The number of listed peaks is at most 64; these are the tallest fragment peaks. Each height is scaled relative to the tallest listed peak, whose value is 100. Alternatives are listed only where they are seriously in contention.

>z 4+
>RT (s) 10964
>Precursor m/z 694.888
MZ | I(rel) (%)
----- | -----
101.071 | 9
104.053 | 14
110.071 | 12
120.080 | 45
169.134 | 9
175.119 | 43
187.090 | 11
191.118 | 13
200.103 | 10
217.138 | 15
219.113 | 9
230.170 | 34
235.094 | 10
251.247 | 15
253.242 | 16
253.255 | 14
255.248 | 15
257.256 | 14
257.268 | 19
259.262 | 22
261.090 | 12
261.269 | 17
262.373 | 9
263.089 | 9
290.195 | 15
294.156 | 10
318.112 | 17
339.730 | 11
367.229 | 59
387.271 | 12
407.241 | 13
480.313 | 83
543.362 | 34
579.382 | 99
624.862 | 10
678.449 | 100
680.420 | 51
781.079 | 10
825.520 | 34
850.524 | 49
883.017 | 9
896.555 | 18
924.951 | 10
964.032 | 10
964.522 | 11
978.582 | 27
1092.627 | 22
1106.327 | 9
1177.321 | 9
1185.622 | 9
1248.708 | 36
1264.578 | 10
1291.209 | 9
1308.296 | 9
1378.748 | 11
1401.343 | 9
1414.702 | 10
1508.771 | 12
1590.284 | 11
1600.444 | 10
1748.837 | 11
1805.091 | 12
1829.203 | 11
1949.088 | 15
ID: [TMT6plex]-HIVVFAQLMMEGVNQGIHGVLVR (0.99)
PTMs: a TMT 6/10/11-plex tag on the N-terminus; Calculated mass: 2775.5243 Da; Intensity explained: 70%; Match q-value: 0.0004; Protein match: Acyl-coenzyme A oxidase (MGAL_10B014494, A0A8B6F498); Residues: 232-254; Precursor neutral mass: 2775.523 Da; Order taken from the database: Q7-E11, G12-V13, G16-I17, G19-V20, L21-V22
Identified fragments: [(101.07, "immonium Q"), (104.05, "immonium M"), (110.07, "immonium H"), (120.08, "immonium F"), (175.12, "y1"), (191.12, "int(FA-CO)"), (200.10, "int(AQ)"), (219.11, "int(FA)"), (230.17, "whole tag"), (235.09, "int(MM-CO)"), (261.09, "int(ME)"), (263.09, "int(MM)"), (290.20, "b3 2+"), (294.16, "int(HGV)"), (318.11, "int(MEG)"), (339.73, "b4 2+"), (367.23, "b1"), (387.27, "y3"), (407.24, "int(IHGV)"), (480.31, "b2"), (543.36, "y5"), (579.38, "b3"), (624.86, "y12 2+"), (678.45, "b4"), (680.42, "y6"), (825.52, "b5"), (850.52, "y8"), (896.56, "b6"), (978.58, "y9"), (1092.63, "y10"), (1248.71, "y12")]

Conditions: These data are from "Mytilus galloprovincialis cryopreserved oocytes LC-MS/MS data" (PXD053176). Biological source: Mytilus galloprovincialis. Sample details: material: oocytes; multiplexed conditions: seawater control, DMSO 1.5 M, ethylene glycol 1.5 M, each cryoprotectant with flash freezing or monitored slow freezing; fraction: 8. The digestion used trypsin. Tandem mass spectra were obtained on LTQ Orbitrap Elite.